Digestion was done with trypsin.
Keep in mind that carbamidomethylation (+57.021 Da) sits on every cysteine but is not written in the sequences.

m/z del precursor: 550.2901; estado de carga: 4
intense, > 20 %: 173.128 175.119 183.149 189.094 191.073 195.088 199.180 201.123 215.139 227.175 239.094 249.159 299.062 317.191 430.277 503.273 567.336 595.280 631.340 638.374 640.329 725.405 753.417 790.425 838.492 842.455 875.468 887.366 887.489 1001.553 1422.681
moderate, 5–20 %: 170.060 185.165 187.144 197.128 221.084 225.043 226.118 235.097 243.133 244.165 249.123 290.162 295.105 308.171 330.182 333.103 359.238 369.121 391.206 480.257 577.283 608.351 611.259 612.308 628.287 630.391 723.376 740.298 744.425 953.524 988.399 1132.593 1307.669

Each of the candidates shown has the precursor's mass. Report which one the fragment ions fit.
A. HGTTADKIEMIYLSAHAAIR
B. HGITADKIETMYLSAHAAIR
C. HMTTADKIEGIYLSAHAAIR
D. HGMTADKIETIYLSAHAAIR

Chosen: B (HGITADKIETMYLSAHAAIR).

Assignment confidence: high
Labelled peaks:
  725.405 y7
  567.336 y5
  838.492 y8
  430.277 y4
  595.280 b6
  175.119 y1
  1001.553 y9
  195.088 b2
  638.374 y6
  308.171 b3
  723.376 b7
  359.238 y3
  480.257 b5
  290.162 b3-H2O
  1132.593 y10
  391.206 b4-H2O